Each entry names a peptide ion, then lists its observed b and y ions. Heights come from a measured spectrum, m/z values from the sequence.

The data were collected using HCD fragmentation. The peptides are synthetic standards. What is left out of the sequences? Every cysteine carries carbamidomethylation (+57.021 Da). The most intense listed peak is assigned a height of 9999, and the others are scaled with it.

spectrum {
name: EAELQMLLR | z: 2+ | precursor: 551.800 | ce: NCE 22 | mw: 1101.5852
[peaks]
• 175.119|2900 <y1>
• 201.087|1800 <b2>
• 288.203|4499 <y2>
• 330.130|2199 <b3>
• 330.697|500 <y5²⁺>
• 387.239|1700 <y6²⁺>
• 401.287|4299 <y3>
• 443.214|700 <b4>
• 451.760|900 <y7²⁺>
• 487.279|400 <y8²⁺>
• 532.328|9999 <y4>
• 571.272|500 <b5>
• 660.386|9398 <y5>
• 702.313|400 <b6>
• 773.470|3798 <y6>
• 815.397|400 <b7>
• 902.513|2600 <y7>
• 928.481|200 <b8>
• 973.550|200 <y8>
}

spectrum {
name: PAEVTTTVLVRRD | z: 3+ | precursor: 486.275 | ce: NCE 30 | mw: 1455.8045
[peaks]
• 134.045|600 <y1>
• 169.097|1600 <b2>
• 298.140|1000 <b3>
• 480.285|600 <y8²⁺>
• 530.809|2199 <y9²⁺>
• 580.343|2600 <y10²⁺>
• 644.865|7597 <y11²⁺>
• 680.383|9999 <y12²⁺>
}

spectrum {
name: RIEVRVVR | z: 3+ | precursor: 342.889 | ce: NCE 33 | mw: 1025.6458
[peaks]
• 175.119|9999 <y1>
• 265.182|400 <y4²⁺>
• 270.192|2600 <b2>
• 274.187|3000 <y2>
• 314.716|9999 <y5²⁺>
• 327.706|3798 <b5²⁺>
• 373.256|4299 <y3>
• 377.240|800 <b6²⁺>
• 379.238|1600 <y6²⁺>
• 399.235|6401 <b3>
• 435.780|3300 <y7²⁺>
}

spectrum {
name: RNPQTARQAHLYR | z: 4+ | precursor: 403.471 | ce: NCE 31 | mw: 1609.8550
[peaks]
• 175.119|5761 <y1>
• 226.137|170 <y3²⁺>
• 271.151|4914 <b2>
• 294.666|2203 <y4²⁺>
• 299.159|170 <b5²⁺>
• 330.185|170 <y5²⁺>
• 338.182|5932 <y2>
• 368.204|508 <b3>
• 372.540|2712 <y9³⁺>
• 387.539|1017 <b10³⁺>
• 412.728|1356 <b7²⁺>
• 415.227|339 <y10³⁺>
• 447.578|1526 <y11³⁺>
• 451.266|9999 <y3>
• 472.265|2373 <y7²⁺>
• 476.757|3559 <b8²⁺>
• 485.592|339 <y12³⁺>
• 496.263|1017 <b4>
• 507.783|2712 <y8²⁺>
• 512.276|7797 <b9²⁺>
• 558.307|8642 <y9²⁺>
• 580.805|3388 <b10²⁺>
• 588.325|1356 <y4>
• 622.336|2712 <y10²⁺>
• 637.347|678 <b11²⁺>
• 659.362|339 <y5>
• 670.863|847 <y11²⁺>
• 787.421|339 <y6>
}

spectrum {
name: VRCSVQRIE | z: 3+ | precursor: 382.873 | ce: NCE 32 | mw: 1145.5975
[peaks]
• 148.060|1400 <y1>
• 256.177|1300 <b2>
• 416.207|1500 <b3>
• 417.246|2400 <y3>
• 443.737|1200 <b7²⁺>
• 503.239|4799 <b4>
• 524.272|600 <y8²⁺>
• 545.304|9999 <y4>
• 602.308|600 <b5>
• 644.373|600 <y5>
• 731.405|600 <y6>
}

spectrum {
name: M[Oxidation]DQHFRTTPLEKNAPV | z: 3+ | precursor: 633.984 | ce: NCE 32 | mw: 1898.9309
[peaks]
• 215.139|9999 <y2>
• 263.070|500 <b2>
• 286.176|700 <y3>
• 391.128|500 <b3>
• 416.182|400 <b6²⁺>
• 434.250|700 <y8²⁺>
• 466.706|400 <b7²⁺>
• 517.230|1200 <b8²⁺>
• 528.187|300 <b4>
• 528.314|200 <y5>
• 535.298|100 <y10²⁺>
• 622.298|500 <b10²⁺>
• 657.357|200 <y6>
• 675.255|100 <b5>
• 750.867|600 <b12²⁺>
• 755.412|500 <y13²⁺>
• 770.441|200 <y7>
• 807.888|700 <b13²⁺>
• 819.442|100 <y14²⁺>
• 843.407|1000 <b14²⁺>
• 867.493|700 <y8>
• 876.955|100 <y15²⁺>
• 1033.452|400 <b8>
• 1372.631|100 <b11>
}

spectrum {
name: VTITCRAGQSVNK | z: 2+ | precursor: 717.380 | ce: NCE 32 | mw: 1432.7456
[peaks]
• 147.113|3200 <y1>
• 201.123|4599 <b2>
• 261.156|9999 <y2>
• 360.224|1700 <y3>
• 447.256|2199 <y4>
• 560.780|3100 <y10²⁺>
• 617.322|2600 <y11²⁺>
• 632.336|1899 <y6>
• 667.846|4899 <y12²⁺>
• 731.387|2700 <b6>
• 859.474|1800 <y8>
• 987.504|3200 <b9>
• 1019.505|2199 <y9>
• 1074.536|3401 <b10>
• 1120.553|4599 <y10>
• 1173.604|6601 <b11>
• 1233.637|3000 <y11>
• 1287.647|4199 <b12>
}

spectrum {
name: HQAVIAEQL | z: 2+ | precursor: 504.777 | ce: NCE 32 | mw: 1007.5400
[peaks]
• 132.102|2199 <y1>
• 218.619|100 <b4²⁺>
• 260.160|1500 <y2>
• 266.125|3701 <b2>
• 275.161|400 <b5²⁺>
• 310.679|1200 <b6²⁺>
• 337.162|2800 <b3>
• 375.201|300 <b7²⁺>
• 436.230|7997 <b4>
• 549.314|9999 <b5>
• 620.352|9101 <b6>
• 749.394|4499 <b7>
• 877.453|1100 <b8>
}

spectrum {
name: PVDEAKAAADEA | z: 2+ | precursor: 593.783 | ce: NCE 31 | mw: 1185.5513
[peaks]
• 197.128|6000 <b2>
• 312.155|2800 <b3>
• 391.706|800 <b8²⁺>
• 427.224|1500 <b9²⁺>
• 441.198|1800 <b4>
• 484.738|3100 <b10²⁺>
• 512.235|1500 <b5>
• 549.259|4299 <b11²⁺>
• 640.330|800 <b6>
• 711.367|1899 <b7>
• 746.368|1600 <y8>
• 782.404|1700 <b8>
• 853.441|1600 <b9>
• 875.411|1400 <y9>
• 968.468|1899 <b10>
• 990.437|9999 <y10>
• 1089.506|3000 <y11>
}